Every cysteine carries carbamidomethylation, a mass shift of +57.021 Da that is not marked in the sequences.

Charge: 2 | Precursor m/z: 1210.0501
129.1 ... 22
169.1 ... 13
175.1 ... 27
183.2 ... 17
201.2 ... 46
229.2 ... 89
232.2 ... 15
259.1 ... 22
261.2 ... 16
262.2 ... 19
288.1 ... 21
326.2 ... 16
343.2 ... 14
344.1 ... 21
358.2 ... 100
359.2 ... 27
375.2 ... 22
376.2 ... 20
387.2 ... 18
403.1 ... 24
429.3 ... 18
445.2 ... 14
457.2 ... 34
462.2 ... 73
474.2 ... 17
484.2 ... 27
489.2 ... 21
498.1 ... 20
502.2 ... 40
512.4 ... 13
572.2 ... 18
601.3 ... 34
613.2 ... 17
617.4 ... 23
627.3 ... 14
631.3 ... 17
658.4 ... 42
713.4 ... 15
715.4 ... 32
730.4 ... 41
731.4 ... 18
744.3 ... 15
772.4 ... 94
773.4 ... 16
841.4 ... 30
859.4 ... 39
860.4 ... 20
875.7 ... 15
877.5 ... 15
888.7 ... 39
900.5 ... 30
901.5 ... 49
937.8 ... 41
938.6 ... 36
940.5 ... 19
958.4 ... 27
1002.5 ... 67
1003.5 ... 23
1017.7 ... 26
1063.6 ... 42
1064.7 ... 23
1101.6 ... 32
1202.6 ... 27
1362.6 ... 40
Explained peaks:
ion	m/z
y2 +NK	261.2
y3 +N	375.2
y4 +S	462.2
y6 +PV	658.4
y7 +G	715.4
y8 +G	772.4
y9 +E	901.5
y10 +T	1002.5
y11 +V	1101.6
y12 +T	1202.6
y13 +C	1362.6
b2 +VE	229.2
b3 +E	358.2
b4 +V	457.2
b5 +D	572.2
b7 +GD	744.3
b8 +D	859.4
b9 +V	958.4
y1-H2O	129.1
y4-NH3	445.2
b8-H2O	841.4
b9-H2O	940.5
a2	201.2
a4	429.3
a6	601.3
b3 13C	359.2
y8 13C	773.4
b8 13C	860.4
y10 13C	1003.5
Top candidate: VEEVDGDDVVCTVTEGGPVSNNK
Assignment confidence: 0.99
Runners-up: none
Mods: only the fixed ones
Calculated mass: 2418.0857 Da
Precursor mass error: -0.0 ppm
Intensity explained: 58%
Backbone bonds with an ion: 18 of 22
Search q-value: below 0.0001

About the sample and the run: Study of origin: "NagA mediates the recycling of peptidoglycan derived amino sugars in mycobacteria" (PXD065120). Sample origin: Mycolicibacterium smegmatis. Conditions of this sample: material: whole cells; medium: Middlebrook 7H9; time: mid-exponential phase (OD600 0.8); genotype: nagA deletion mutant. Digestion enzyme: trypsin. What were the spectra measured on? Orbitrap Fusion. Fragments were measured at unit resolution, so match them within 0.5 m/z.